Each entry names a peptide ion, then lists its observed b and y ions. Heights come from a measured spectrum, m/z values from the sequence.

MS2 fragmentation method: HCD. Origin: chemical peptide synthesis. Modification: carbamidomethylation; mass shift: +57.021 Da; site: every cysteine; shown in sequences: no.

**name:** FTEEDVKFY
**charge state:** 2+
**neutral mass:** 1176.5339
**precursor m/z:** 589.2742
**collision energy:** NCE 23
182.081:2800 "y1"
249.123:7499 "b2"
329.150:3601 "y2"
378.166:900 "b3"
457.245:3999 "y3"
465.216:1000 "y7^2"
498.737:700 "b8^2"
507.209:1000 "b4"
515.740:1700 "y8^2"
556.313:1700 "y4"
622.235:1300 "b5"
671.340:2700 "y5"
721.304:1899 "b6"
800.383:4099 "y6"
849.399:1300 "b7"
929.425:9999 "y7"
996.467:1800 "b8"
1030.473:2700 "y8"
$$$$

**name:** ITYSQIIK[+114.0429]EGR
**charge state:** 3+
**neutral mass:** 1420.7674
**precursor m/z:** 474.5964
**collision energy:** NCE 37
175.119:1600 "y1"
215.139:2099 "b2"
232.140:3899 "y2"
302.164:200 "y4^2"
358.706:600 "y5^2"
361.183:4099 "y3"
378.202:200 "b3"
415.248:200 "y6^2"
465.234:300 "b4"
522.793:100 "y8^2"
593.293:500 "b5"
603.321:9599 "y4"
604.325:2600 "y9^2"
706.377:100 "b6"
716.405:9999 "y5"
829.489:5297 "y6"
957.548:1700 "y7"
1044.580:3999 "y8"
$$$$

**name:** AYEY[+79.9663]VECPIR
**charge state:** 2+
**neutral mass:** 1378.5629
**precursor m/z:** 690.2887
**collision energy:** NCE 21
175.119:4099 "y1"
235.108:5800 "b2"
364.150:2300 "b3"
385.256:7001 "y3"
545.286:4599 "y4"
573.238:9999 "y8^2"
607.180:3401 "b4"
654.770:2300 "y9^2"
674.329:4299 "y5"
706.248:1999 "b5"
773.397:4399 "y6"
835.291:3100 "b6"
995.322:3999 "b7"
1016.427:7099 "y7"
1145.470:6601 "y8"
1205.458:2199 "b9"
$$$$

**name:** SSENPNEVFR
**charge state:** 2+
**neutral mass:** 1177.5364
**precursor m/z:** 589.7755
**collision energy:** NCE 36
175.071:1000 "b2"
175.119:1200 "y1"
304.114:400 "b3"
322.187:1200 "y2"
381.201:1300 "y6^2"
418.157:200 "b4"
421.256:1000 "y3"
550.298:900 "y4"
664.341:1600 "y5"
761.394:9999 "y6"
875.437:2700 "y7"
1004.480:800 "y8"
$$$$

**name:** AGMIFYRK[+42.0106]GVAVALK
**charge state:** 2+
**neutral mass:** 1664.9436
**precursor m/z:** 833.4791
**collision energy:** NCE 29
147.113:5400 "y1"
260.106:2700 "b3"
260.197:5400 "y2"
331.234:6899 "y3"
373.190:1300 "b4"
430.302:1899 "y4"
501.340:2400 "y5"
520.259:800 "b5"
533.779:1899 "b9^2"
583.313:5000 "b10^2"
618.832:9999 "b11^2"
647.388:1000 "y11^2"
657.429:400 "y7"
668.366:3300 "b12^2"
683.322:200 "b6"
703.884:3000 "b13^2"
769.450:700 "y13^2"
797.961:300 "y14^2"
839.423:700 "b7"
983.636:700 "y9"
1009.529:700 "b8"
1066.550:1500 "b9"
1146.699:1500 "y10"
1165.619:3000 "b10"
1236.656:4699 "b11"
1293.768:2199 "y11"
1335.724:5400 "b12"
1406.761:6401 "b13"
1519.845:3601 "b14"
$$$$

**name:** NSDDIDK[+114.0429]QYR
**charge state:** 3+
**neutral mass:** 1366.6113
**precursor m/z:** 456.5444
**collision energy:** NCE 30
175.119:3798 "y1"
202.082:1600 "b2"
338.182:9398 "y2"
354.693:2500 "y4^2"
412.206:2500 "y5^2"
432.136:1000 "b4"
466.241:9999 "y3"
468.749:2400 "y6^2"
526.262:1300 "y7^2"
583.775:500 "y8^2"
708.379:3401 "y4"
823.406:7299 "y5"
936.490:1000 "y6"
1051.517:800 "y7"
$$$$

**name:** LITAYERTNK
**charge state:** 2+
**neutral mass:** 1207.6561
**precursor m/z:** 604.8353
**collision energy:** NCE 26
147.113:400 "y1"
227.175:4199 "b2"
261.156:300 "y2"
328.223:1400 "b3"
362.203:200 "y3"
399.260:400 "b4"
405.709:300 "y6^2"
441.227:600 "y7^2"
491.751:9198 "y8^2"
518.305:700 "y4"
548.293:2199 "y9^2"
562.324:100 "b5"
647.347:1200 "y5"
691.366:100 "b6"
810.410:2800 "y6"
847.467:200 "b7"
881.448:2300 "y7"
948.515:200 "b8"
982.495:9999 "y8"
1062.558:500 "b9"
1095.579:300 "y9"
$$$$

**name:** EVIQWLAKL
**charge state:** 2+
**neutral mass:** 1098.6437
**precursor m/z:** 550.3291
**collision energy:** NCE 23
132.102:2400 "y1"
229.118:5698 "b2"
260.197:6699 "y2"
331.234:6498 "y3"
342.202:1300 "b3"
379.732:2300 "y6^2"
436.274:5000 "y7^2"
444.318:4899 "y4"
470.261:1100 "b4"
484.782:1800 "b8^2"
485.808:300 "y8^2"
630.397:9999 "y5"
656.340:1300 "b5"
758.456:8798 "y6"
769.424:1899 "b6"
840.461:3899 "b7"
871.540:9301 "y7"
968.556:600 "b8"
970.608:300 "y8"
$$$$

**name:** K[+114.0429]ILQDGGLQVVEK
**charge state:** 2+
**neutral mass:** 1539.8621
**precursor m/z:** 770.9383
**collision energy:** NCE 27
147.113:900 "y1"
276.155:1400 "y2"
356.229:3000 "b2"
375.224:1400 "y3"
469.313:2400 "b3"
474.292:600 "y4"
597.372:1200 "b4"
602.351:400 "y5"
649.869:500 "y12^2"
712.399:1200 "b5"
826.442:400 "b7"
829.478:2199 "y8"
944.505:2800 "y9"
1067.584:600 "b9"
1072.563:3701 "y10"
1166.653:900 "b10"
1185.647:9999 "y11"
1265.721:900 "b11"
1298.731:800 "y12"
$$$$

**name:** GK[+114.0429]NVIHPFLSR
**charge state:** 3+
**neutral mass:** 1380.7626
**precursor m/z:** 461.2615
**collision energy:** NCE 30
175.119:500 "y1"
262.151:200 "y2"
300.167:800 "b2"
310.182:5600 "y5^2"
375.235:1500 "y3"
378.711:2800 "y6^2"
382.214:300 "b6^2"
414.210:300 "b3"
435.253:1500 "y7^2"
484.787:1400 "y8^2"
513.278:500 "b4"
522.303:1899 "y4"
541.809:7001 "y9^2"
619.356:9999 "y5"
626.362:600 "b5"
662.878:300 "y10^2"
756.415:2800 "y6"
763.421:400 "b6"
869.499:1200 "y7"
968.568:100 "y8"
1082.611:100 "y9"
$$$$

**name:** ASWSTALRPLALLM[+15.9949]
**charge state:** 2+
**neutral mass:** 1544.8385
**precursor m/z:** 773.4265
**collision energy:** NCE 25
159.076:300 "b2"
166.053:6000 "y1"
279.137:9999 "y2"
392.221:1300 "y3"
463.258:600 "y4"
577.819:900 "b11^2"
634.362:1200 "b12^2"
673.395:2700 "y6"
690.904:400 "b13^2"
694.392:500 "y12^2"
829.496:1600 "y7"
873.458:2700 "b8"
942.581:1400 "y8"
1013.618:1200 "y9"
1083.595:800 "b10"
1114.665:1200 "y10"
1154.632:1700 "b11"
1201.697:1100 "y11"
1267.716:2800 "b12"
1380.800:1600 "b13"
$$$$

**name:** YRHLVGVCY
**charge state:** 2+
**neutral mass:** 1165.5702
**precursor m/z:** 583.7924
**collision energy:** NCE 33
182.081:1700 "y1"
285.661:400 "b4^2"
320.172:1200 "b2"
335.195:700 "b5^2"
342.112:9999 "y2"
363.706:2900 "b6^2"
413.240:2199 "b7^2"
441.180:200 "y3"
457.231:1800 "b3"
493.255:800 "b8^2"
498.202:200 "y4"
502.261:200 "y8^2"
570.315:3100 "b4"
597.270:300 "y5"
669.383:4899 "b5"
726.405:6201 "b6"
825.473:8598 "b7"
847.413:200 "y7"
985.504:800 "b8"
1003.514:300 "y8"
$$$$

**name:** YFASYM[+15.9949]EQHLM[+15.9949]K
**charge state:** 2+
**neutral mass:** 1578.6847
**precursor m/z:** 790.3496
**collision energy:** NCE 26
147.113:1207 "y1"
294.148:3103 "y2"
311.139:9999 "b2"
382.176:3620 "b3"
407.232:1897 "y3"
469.208:1207 "b4"
474.717:345 "y7^2"
544.291:2413 "y4"
556.249:1034 "y8^2"
599.765:3794 "y9^2"
632.271:345 "b5"
635.284:8622 "y10^2"
643.779:172 "b10^2"
672.350:1034 "y5"
708.818:3276 "y11^2"
717.297:517 "b11^2"
779.307:172 "b6"
801.392:1897 "y6"
908.349:345 "b7"
948.428:2413 "y7"
1036.408:345 "b8"
1111.491:2413 "y8"
1173.467:862 "b9"
1198.523:3794 "y9"
1269.560:4482 "y10"
1286.551:862 "b10"
1433.586:517 "b11"
$$$$

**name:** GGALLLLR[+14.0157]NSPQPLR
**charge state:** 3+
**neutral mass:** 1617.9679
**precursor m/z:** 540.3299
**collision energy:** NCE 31
115.050:200 "b2"
175.119:300 "y1"
186.087:1400 "b3"
299.171:1300 "b4"
305.687:300 "y5^2"
385.256:700 "y3"
412.255:600 "b5"
491.283:800 "y8^2"
513.314:100 "y4"
525.340:200 "b6"
547.825:2700 "y9^2"
604.367:7299 "y10^2"
610.367:1100 "y5"
660.909:9999 "y11^2"
697.399:100 "y6"
717.451:2400 "y12^2"
752.970:400 "y13^2"
811.442:500 "y7"
1009.615:200 "b10"
$$$$